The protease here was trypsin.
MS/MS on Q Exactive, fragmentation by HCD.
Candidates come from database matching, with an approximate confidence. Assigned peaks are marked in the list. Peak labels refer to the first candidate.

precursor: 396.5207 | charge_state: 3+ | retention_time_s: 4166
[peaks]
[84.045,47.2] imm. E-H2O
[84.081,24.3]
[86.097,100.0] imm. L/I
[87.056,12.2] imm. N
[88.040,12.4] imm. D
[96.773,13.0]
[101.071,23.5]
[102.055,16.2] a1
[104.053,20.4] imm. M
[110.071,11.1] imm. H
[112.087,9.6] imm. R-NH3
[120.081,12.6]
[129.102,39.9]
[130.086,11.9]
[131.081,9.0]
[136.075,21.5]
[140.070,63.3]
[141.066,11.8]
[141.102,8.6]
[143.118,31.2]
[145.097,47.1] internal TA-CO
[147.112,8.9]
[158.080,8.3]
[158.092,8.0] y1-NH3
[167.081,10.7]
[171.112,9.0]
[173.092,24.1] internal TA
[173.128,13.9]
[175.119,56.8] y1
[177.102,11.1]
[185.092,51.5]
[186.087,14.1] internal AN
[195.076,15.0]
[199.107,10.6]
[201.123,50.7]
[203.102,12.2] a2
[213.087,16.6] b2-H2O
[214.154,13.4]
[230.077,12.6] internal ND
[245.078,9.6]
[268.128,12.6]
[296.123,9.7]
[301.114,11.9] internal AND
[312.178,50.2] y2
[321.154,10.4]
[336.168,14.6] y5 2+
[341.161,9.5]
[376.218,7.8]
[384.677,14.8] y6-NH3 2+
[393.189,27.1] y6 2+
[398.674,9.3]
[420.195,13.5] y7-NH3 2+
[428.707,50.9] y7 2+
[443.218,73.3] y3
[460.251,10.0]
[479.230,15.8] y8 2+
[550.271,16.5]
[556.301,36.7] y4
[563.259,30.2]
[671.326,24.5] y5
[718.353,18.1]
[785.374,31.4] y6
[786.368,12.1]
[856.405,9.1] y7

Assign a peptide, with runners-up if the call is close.
ETTANDLMHR
How sure: very high, 99%

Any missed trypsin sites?
No site was missed.

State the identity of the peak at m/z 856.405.
Ion: y7. m/z: 856.405. Corresponds to the last 7 residues (ANDLMHR), charge 1+.